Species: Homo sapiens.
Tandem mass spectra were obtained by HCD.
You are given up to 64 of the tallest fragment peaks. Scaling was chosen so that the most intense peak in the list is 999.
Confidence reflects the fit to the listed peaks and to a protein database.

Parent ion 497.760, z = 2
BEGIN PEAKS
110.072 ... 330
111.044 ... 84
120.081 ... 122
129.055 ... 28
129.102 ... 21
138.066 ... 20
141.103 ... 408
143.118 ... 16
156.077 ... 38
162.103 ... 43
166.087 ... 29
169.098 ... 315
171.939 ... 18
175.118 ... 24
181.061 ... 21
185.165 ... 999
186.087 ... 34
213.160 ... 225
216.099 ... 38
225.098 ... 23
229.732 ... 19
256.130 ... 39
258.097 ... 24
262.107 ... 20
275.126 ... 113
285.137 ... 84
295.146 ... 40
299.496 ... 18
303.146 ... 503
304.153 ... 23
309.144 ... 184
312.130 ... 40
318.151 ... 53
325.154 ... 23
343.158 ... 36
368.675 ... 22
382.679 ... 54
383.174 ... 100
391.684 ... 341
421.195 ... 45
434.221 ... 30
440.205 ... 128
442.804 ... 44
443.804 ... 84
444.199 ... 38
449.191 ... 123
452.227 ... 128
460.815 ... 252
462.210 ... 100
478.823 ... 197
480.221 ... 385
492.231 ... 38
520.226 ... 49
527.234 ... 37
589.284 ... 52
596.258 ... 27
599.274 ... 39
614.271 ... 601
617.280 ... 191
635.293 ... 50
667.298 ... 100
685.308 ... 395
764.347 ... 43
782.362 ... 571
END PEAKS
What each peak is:
- y1, 166.087
- y2, 303.146
- y3, 440.205
- y4, 527.234
- y5, 614.271
- y6, 685.308
- y6++, 343.158
- y7, 782.362
- y7++, 391.684
- b2, 213.160
- y2-H2O, 285.137
- y5-H2O, 596.258
- y6-H2O, 667.298
- y7-H2O, 764.347
- y7-H2O++, 382.679
- a2, 185.165
- PA-CO internal, 141.103
- PA internal, 169.098
- SH internal, 225.098
- PAS internal, 256.130
- HH internal, 275.126
- SSH internal, 312.130
- SSHH internal, 449.191
- PASSH internal, 480.221
- PASSHH internal, 617.280
- H immonium, 110.072
- F immonium, 120.081
Best hit: IVPASSHHF, almost certain, 99%
Molecular formula: C46H67N13O12 | Monoisotopic mass: 993.5032 Da | From protein: Leucine-rich repeat and fibronectin type-III domain-containing protein 4 (LRFN4, Q6PJG9) | Species: Homo sapiens | Observed mass: 993.505 Da